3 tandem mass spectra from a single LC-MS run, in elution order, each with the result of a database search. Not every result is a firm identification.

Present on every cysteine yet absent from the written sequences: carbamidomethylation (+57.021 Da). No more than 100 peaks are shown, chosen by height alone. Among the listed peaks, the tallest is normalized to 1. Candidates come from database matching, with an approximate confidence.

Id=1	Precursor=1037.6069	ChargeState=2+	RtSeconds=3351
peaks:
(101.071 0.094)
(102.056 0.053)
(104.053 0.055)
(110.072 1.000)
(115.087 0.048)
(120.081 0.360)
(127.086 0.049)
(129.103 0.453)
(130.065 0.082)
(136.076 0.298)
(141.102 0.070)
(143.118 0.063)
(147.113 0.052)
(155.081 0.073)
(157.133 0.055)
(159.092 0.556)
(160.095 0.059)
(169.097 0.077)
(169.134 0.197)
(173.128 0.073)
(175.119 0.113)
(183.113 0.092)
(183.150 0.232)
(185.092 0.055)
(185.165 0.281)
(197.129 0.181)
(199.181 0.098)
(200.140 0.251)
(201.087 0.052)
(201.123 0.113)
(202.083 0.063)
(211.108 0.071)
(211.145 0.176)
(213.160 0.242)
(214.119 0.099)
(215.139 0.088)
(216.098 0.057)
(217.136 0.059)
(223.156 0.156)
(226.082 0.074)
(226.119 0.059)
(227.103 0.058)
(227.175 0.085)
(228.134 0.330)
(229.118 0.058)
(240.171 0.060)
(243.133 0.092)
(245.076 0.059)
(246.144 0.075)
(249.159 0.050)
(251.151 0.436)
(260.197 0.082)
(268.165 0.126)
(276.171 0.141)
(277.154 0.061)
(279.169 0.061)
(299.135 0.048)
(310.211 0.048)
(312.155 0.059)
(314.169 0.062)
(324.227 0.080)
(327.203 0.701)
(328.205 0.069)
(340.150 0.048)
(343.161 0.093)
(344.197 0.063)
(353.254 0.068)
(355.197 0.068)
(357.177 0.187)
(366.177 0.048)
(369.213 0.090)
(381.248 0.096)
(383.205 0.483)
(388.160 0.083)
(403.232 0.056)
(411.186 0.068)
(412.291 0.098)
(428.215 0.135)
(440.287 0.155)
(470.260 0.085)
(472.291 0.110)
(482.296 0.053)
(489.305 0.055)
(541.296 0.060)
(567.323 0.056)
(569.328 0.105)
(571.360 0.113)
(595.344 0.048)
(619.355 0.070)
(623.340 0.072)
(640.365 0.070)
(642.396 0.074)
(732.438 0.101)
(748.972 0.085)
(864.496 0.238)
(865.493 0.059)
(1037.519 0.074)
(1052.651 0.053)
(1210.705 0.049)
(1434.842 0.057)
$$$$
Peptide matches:
1. LVNLEAPVFKVPSLAIHLN, confident, 99%
Modified residues: none
Molecular formula: C98H160N24O25
Monoisotopic mass: 2073.1986 Da
Error: +0.3 ppm
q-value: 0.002
Peak assignments: immonium E at 102.056; immonium H at 110.072; immonium F at 120.081; a2 at 185.165; b2 at 213.160; y2-H2O at 228.134; y2-NH3 at 229.118; y2 at 246.144; int(APV) at 268.165; int(LEA) at 314.169; b3 at 327.203; b3 iso1 at 328.205; int(PVF) at 344.197; int(NLE) at 357.177; y3-NH3 at 366.177; int(PSLA) at 369.213; y3 at 383.205; a4 at 412.291; int(NLEA) at 428.215; b4 at 440.287; int(PVFK) at 472.291; int(PSLAI) at 482.296; y5 at 567.323; b5 at 569.328; int(PVFKV) at 571.360; int(PSLAIH) at 619.355; b6-NH3 at 623.340; b6 at 640.365; y8 at 864.496; y8 iso1 at 865.493; b11 at 1210.705; y13 at 1434.842

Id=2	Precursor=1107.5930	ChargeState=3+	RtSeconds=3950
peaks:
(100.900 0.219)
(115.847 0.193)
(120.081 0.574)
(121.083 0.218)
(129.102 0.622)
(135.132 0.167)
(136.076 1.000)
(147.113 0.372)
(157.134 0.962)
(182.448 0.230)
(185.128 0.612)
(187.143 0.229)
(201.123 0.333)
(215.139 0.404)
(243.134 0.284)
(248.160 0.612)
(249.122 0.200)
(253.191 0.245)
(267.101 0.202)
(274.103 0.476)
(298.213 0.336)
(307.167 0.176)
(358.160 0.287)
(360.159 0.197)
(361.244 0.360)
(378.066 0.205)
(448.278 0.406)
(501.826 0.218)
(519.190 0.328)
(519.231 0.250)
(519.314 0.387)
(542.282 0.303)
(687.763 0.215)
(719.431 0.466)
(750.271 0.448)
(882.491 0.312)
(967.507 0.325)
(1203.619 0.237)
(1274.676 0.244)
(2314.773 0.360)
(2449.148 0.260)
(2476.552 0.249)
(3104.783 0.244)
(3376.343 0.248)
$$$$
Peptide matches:
1. LAIEDLMKRVFETLTGDLAGTYYSLASLTK at M+1, fairly confident, 90%
Modified residues: none
Molecular formula: C150H243N35O47S
Monoisotopic mass: 3318.7421 Da
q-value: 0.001
Peak assignments: immonium F at 120.081; y1-H2O at 129.102; immonium Y at 136.076; y1 at 147.113; a2 at 157.134; b2 at 185.128; int(TL-CO) at 187.143; int(SL) at 201.123; int(TL) at 215.139; int(IE) at 243.134; y2 at 248.160; int(TGD) at 274.103; b3 at 298.213; int(IED) at 358.160; int(DLM) at 360.159; y3 at 361.244; y4 at 448.278; y5 at 519.314; b5 at 542.282; y7 at 719.431; y8 at 882.491; y11 at 1203.619; y12 at 1274.676

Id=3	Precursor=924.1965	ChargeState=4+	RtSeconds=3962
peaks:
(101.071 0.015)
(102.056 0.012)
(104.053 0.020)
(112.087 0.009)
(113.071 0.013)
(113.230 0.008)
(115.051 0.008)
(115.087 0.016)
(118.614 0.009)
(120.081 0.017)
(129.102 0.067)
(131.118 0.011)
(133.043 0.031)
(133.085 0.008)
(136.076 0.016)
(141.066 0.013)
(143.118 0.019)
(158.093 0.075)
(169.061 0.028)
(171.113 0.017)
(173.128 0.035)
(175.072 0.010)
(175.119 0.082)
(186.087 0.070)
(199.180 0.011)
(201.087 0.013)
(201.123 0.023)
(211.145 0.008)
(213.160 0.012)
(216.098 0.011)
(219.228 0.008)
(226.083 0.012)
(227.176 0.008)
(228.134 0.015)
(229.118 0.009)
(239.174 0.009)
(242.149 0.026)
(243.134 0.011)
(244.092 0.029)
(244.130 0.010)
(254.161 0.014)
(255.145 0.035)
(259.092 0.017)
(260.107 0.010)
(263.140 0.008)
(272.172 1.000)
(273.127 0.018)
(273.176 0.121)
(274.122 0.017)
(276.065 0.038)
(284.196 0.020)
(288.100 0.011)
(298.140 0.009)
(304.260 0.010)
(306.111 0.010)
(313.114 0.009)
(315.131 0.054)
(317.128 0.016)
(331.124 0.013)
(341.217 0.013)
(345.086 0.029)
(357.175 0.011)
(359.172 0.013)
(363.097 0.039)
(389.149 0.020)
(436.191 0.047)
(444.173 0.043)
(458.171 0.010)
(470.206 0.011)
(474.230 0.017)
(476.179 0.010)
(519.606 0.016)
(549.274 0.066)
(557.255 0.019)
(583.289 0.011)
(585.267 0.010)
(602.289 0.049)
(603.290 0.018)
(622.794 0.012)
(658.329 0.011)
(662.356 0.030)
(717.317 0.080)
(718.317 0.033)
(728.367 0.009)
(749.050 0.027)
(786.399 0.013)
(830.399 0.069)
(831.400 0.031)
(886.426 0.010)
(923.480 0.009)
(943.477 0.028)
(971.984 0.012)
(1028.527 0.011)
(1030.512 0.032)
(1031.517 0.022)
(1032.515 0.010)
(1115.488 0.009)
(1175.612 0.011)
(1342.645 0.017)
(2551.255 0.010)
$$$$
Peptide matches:
1. NAEELSQDLDKVIQMGLGLLCDSMSLLDQSDPR at M+3, leaning, 65%
2. NAEELSQDLDKVIQ(deam)MGLGLLCDSMSLLDQSDPR at M+2, doubtful, 20%
3. another sequence or form, doubtful, 15%
Peak assignments (first sequence): immonium Q at 101.071; immonium E at 102.056; immonium M at 104.053; immonium R-NH3 at 112.087; immonium C(cam) at 133.043; int(GL-CO) at 143.118; a2 at 158.093; b2-NH3 at 169.061; int(GL) at 171.113; int(LS-CO) at 173.128; y1 at 175.119; b2 at 186.087; int(LL-CO) at 199.180; int(AE) at 201.087; int(LS) at 201.123; int(VI) at 213.160; int(SQ) at 216.098; int(LL) at 227.176; int(GLG) at 228.134; int(DL) at 229.118; int(IQ) at 242.149; int(EL) at 243.134; int(QD) at 244.092; int(DK) at 244.130; y2-H2O at 254.161; y2-NH3 at 255.145; int(EE) at 259.092; int(QM) at 260.107; y2 at 272.172; y2 iso1 at 273.176; int(LC) at 274.122; int(CD) at 276.065; int(LGL) at 284.196; int(SMS-H2O) at 288.100; int(SMS) at 306.111; int(SQD-H2O) at 313.114; b3 at 315.131; int(QMG) at 317.128; int(SQD) at 331.124; int(VIQ) at 341.217; int(CDS-H2O) at 345.086; int(QDL) at 357.175; int(MGLG) at 359.172; int(CDS) at 363.097; int(LCD) at 389.149; b4 at 444.173; y4 at 474.230; int(LCDS) at 476.179; b5 at 557.255; y5-NH3 at 585.267; y5 at 602.289; y5 iso1 at 603.290; y6 at 717.317; y6 iso1 at 718.317; b13²⁺ at 728.367; y7 at 830.399; y7 iso1 at 831.400; b16²⁺ at 886.426; y8 at 943.477; y9 at 1030.512; y9 iso1 at 1031.517; y9 iso2 at 1032.515; b10 at 1115.488; b12 at 1342.645

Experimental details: Sample source (organism): Macrostomum lignano. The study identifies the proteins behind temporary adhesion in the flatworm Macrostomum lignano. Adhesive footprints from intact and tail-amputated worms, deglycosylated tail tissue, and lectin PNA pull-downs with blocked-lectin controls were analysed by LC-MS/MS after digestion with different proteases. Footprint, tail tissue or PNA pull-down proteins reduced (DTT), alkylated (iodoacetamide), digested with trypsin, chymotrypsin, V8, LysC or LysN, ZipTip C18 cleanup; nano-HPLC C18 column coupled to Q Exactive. Conditions of this sample: strain: DV1. enzyme=trypsin. Mass spectrometer: Q Exactive. Fragmentation method: HCD.